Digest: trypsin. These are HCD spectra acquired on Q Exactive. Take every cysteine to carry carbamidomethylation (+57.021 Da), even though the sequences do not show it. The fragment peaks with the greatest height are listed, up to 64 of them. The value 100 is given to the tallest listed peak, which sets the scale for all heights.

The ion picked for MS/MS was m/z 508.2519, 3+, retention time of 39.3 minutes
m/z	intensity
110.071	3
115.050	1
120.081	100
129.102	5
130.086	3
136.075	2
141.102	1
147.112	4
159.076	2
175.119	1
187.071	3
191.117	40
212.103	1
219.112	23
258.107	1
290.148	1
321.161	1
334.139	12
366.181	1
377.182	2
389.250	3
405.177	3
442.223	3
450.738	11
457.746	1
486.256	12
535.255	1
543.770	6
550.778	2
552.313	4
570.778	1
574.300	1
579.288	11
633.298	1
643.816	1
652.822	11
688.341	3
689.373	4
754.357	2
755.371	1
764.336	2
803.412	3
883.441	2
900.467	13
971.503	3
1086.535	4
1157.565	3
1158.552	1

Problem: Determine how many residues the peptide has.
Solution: Peptide length = 12 residues.

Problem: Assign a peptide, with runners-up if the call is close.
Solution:
1) FAFADAPNHYK[GG]K (prob. 0.99)

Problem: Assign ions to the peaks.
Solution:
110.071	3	immonium H
115.050	1	?
120.081	100	immonium F
129.102	5	y1-H2O
130.086	3	y1-NH3
136.075	2	immonium Y
141.102	1	?
147.112	4	y1
159.076	2	internal AD-CO
175.119	1	?
187.071	3	internal AD
191.117	40	a2
212.103	1	internal PN
219.112	23	b2
258.107	1	internal ADA
290.148	1	internal AFA
321.161	1	?
334.139	12	internal FAD
366.181	1	b3
377.182	2	?
389.250	3	y2
405.177	3	internal AFAD
442.223	3	y6-NH3(2+)
450.738	11	y6(2+)
457.746	1	?
486.256	12	y7(2+)
535.255	1	y8-NH3(2+)
543.770	6	y8(2+)
550.778	2	?
552.313	4	y3
570.778	1	y9-NH3(2+)
574.300	1	?
579.288	11	y9(2+)
633.298	1	?
643.816	1	y10-H2O(2+)
652.822	11	y10(2+)
688.341	3	y11(2+)
689.373	4	y4
754.357	2	internal PNHYK[GG]
755.371	1	?
764.336	2	?
803.412	3	y5
883.441	2	y6-NH3
900.467	13	y6
971.503	3	y7
1086.535	4	y8
1157.565	3	y9
1158.552	1	?

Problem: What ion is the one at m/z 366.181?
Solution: The peak at m/z 366.181 belongs to b3, i.e. the first 3 residues (FAF), charge 1+.

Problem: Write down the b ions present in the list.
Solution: b2 and b3.